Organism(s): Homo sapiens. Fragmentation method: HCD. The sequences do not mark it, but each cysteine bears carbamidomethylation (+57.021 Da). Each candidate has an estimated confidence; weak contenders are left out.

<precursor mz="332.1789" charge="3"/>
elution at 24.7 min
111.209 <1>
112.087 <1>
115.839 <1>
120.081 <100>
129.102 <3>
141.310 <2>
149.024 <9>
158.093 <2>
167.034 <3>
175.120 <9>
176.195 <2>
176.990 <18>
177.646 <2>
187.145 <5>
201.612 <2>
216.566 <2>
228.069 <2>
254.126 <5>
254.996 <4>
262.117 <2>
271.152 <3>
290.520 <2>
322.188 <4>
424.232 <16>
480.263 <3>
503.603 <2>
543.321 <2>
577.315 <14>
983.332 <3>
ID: FNRPGTFR
P(correct): 0.99
Mods: none
Chemical formula: C45H67N15O11
Calculated monoisotopic mass: 993.5144 Da
Explained intensity: 69%
Bonds covered: 6 of 7
From protein: Zinc finger CCHC domain-containing protein 14 (ZCCHC14, Q8WYQ9)
Taxon: Homo sapiens
Ion assignments: 112.087 = immonium R-NH3, 120.081 = immonium F, 158.093 = y1-NH3, 175.120 = y1, 262.117 = b2, 271.152 = NR internal, 322.188 = y2, 424.232 = y7++, 480.263 = y4, 577.315 = y5